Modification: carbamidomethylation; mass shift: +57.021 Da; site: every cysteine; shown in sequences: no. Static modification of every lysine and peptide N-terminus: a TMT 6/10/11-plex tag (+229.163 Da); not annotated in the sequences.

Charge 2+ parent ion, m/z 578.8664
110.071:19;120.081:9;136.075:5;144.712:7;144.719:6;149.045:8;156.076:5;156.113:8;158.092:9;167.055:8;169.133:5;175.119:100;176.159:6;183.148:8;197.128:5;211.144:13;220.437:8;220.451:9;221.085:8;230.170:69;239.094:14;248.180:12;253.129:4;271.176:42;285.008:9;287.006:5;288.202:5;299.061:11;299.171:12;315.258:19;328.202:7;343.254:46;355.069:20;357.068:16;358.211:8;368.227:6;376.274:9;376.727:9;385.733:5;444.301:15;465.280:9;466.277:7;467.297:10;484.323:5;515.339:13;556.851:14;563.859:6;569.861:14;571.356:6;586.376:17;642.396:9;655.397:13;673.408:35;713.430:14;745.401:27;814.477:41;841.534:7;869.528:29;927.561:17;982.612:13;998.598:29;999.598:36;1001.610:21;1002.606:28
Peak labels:
- y1 +R, 175.119
- y2 +L, 288.202
- y4 +PV, 484.323
- y5 +S, 571.356
- y6 +A, 642.396
- y7 +A, 713.430
- y8 +T, 814.477
- b1 +L, 343.254
- b2 +T, 444.301
- b3 +A, 515.339
- b4 +A, 586.376
- b5 +S, 673.408
- b7 +PV, 869.528
- b8 +L, 982.612
- y1-NH3, 158.092
- y2-NH3, 271.176
- y4-NH3, 467.297
- b5-H2O, 655.397
- a1, 315.258
- a7, 841.534
- p-H2O^2, 569.861
- internal PV-CO, 169.133
- internal PV, 197.128
- whole tag, 230.170
Interpretation: LTAASPVLR - 0.99
Mass error: +0.3 ppm
Bonds covered: 7 of 8
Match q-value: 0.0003
Order not shown by the fragments: P6-V7

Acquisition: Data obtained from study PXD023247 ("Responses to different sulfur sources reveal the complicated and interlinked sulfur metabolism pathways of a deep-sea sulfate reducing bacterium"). The biological source of the sample is Oceanidesulfovibrio marinus. Experimental condition: run type: fraction series; strain: CS1; material: cells. Digest: trypsin. Tandem mass spectra were obtained on Q Exactive Plus by means of HCD fragmentation.